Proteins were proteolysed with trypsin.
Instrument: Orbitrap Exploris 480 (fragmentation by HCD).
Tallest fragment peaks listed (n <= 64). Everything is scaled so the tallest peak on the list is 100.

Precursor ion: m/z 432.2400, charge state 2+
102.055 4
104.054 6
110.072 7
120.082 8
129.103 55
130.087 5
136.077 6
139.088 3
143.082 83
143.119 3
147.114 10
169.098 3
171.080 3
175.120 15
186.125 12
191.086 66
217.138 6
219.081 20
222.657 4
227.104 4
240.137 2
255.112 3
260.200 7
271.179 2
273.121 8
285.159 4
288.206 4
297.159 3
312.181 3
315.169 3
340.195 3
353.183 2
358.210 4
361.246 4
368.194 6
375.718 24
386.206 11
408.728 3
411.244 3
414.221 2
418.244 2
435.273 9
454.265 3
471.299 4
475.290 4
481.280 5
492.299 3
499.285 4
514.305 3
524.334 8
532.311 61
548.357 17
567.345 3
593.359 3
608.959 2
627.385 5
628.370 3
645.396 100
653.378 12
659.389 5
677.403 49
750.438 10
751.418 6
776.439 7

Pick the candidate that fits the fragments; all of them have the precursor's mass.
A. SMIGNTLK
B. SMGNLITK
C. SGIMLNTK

Answer: A
The b and y ions that match come to 8 for A, 5 for B and 3 for C.

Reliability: 99%
Ion assignments: 104.054 [immonium M] | 129.103 [y1-18] | 130.087 [y1-17] | 147.114 [y1] | 191.086 [a2] | 219.081 [b2] | 255.112 [internal-GNT-18] | 260.200 [y2] | 273.121 [internal-GNT] | 285.159 [internal-IGN] | 361.246 [y3] | 386.206 [internal-IGNT] | 475.290 [y4] | 514.305 [y5-18] | 532.311 [y5] | 627.385 [y6-18] | 628.370 [y6-17] | 645.396 [y6] | 776.439 [y7]
Probably mixed in: GKELFLR (2+, m/z 431.76): 175.120 [y1] | 186.125 [b2] | 288.206 [y2] | 315.169 [b3] | 435.273 [y3] | 548.357 [y4] | 677.403 [y5]